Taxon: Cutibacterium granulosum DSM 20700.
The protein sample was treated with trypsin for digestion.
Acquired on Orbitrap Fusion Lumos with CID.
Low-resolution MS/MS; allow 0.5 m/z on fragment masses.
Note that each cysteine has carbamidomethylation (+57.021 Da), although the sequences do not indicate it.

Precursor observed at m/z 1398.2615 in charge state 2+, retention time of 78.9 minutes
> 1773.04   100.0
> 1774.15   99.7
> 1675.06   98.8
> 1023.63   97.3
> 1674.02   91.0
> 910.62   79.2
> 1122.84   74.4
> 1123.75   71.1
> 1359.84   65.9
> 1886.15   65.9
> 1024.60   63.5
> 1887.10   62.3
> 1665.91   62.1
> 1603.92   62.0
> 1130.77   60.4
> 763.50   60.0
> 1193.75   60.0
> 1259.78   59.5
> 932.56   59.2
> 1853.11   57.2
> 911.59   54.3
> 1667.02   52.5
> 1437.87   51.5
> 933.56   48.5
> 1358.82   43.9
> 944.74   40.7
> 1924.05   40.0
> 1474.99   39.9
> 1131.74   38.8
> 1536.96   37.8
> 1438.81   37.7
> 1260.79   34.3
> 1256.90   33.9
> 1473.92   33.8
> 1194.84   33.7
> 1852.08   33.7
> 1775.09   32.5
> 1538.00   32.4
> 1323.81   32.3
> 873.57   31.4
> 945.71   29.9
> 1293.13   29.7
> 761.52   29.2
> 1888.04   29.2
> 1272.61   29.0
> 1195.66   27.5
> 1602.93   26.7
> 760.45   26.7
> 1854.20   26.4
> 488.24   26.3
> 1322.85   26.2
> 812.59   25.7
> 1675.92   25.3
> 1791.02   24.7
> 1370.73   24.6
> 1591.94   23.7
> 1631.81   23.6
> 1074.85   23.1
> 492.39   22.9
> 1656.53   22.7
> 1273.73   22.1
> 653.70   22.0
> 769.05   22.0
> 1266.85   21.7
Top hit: VIAAHGTLFIVAEDVEGEALSTLVVNK
Probability correct: 99%
Molecular formula: C126H207N31O40; Monoisotopic mass: 2794.5117 Da; Precursor error: -1.1 ppm; Matched intensity: 66%; Backbone bonds with an ion: 14 of 26; Measured neutral mass: 2794.508 Da; Order taken from the database: V1-A3, A4-H5, G6-L8, G17-E18, S21-K27
Explained peaks: 492.39 = b5; 760.45 = y7; 763.50 = b8; 769.05 = b15(2+); 873.57 = y8; 910.62 = b9; 911.59 = b9 M+1; 944.74 = y9; 945.71 = y9 M+1; 1023.63 = b10; 1024.60 = b10 M+1; 1122.84 = b11; 1130.77 = y11; 1131.74 = y11 M+1; 1193.75 = b12; 1194.84 = b12 M+1; 1256.90 = y24(2+); 1259.78 = y12; 1260.79 = y12 M+1; 1322.85 = b13; 1358.82 = y13; 1437.87 = b14; 1438.81 = b14 M+1; 1473.92 = y14; 1536.96 = b15; 1538.00 = b15 M+1; 1602.93 = y15; 1665.91 = b16; 1667.02 = b16 M+1; 1674.02 = y16; 1675.06 = y16 M+1; 1773.04 = y17; 1774.15 = y17 M+1; 1852.08 = b18; 1886.15 = y18; 1887.10 = y18 M+1